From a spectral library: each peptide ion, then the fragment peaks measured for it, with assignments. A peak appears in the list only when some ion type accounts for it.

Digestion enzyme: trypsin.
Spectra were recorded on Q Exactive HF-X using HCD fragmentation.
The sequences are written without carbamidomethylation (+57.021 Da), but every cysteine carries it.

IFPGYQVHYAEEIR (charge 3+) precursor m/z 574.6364
1016.5272|0.205 <y8>
917.4605|0.434 <y7>
780.3990|0.370 <y6>
731.3693|0.782 <y12^2>
722.3700|0.126 <y12-H2O^2>
682.8424|0.316 <y11^2>
654.3364|0.214 <y10^2>
617.3323|0.263 <y5>
546.2938|0.133 <y4>
545.2773|0.165 <int. PGYQV>
487.9153|0.556 <y12^3>
459.2318|0.104 <y7^2>
446.2083|0.211 <int. PGYQ>
318.1490|0.122 <int. PGY>
288.2069|0.411 <y2>
261.1631|0.241 <b2>
233.1680|0.905 <a2>
175.1214|0.288 <y1>
136.0777|0.304 <imm Y>
120.0826|1.000 <imm F>
110.0731|0.193 <imm H>
102.0565|0.097 <imm E>
101.0728|0.099 <imm Q>
Estimated confidence: 99%